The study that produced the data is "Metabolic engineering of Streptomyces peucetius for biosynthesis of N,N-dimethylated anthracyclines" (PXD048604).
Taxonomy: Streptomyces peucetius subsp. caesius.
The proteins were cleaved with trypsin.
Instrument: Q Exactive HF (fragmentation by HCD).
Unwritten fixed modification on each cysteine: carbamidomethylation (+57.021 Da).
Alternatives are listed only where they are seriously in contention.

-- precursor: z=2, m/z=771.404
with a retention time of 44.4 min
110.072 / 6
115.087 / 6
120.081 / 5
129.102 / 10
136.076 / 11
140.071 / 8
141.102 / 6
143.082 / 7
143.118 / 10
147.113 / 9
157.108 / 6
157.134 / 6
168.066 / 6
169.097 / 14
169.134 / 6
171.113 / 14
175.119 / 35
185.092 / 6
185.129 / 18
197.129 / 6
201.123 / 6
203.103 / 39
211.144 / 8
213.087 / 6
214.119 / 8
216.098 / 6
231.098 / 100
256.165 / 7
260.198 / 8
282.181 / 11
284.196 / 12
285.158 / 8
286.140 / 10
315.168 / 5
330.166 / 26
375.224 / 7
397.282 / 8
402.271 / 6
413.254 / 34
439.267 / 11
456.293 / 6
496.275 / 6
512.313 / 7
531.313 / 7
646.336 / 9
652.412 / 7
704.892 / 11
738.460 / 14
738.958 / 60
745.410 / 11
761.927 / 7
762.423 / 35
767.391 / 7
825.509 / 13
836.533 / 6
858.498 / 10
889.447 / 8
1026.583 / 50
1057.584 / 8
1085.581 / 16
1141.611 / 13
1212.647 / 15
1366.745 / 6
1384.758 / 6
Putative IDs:
* TEVADPALVDEAALK | highly likely, 90%
Modified residues: none | Cleavages seen: 11 of 14 | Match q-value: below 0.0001
Annotated peaks:
y1: 147.113
y2: 260.198
y4: 402.271
y5: 531.313
y6: 646.336
y7: 745.410
y8: 858.498
y10: 1026.583
y11: 1141.611
y12: 1212.647
b2: 231.098
b3: 330.166
y1-H2O: 129.102
b2-H2O: 213.087
a2: 203.103
int(AAL): 256.165
int(PAL): 282.181
int(ALV): 284.196
int(VAD): 286.140
int(PALVD): 496.275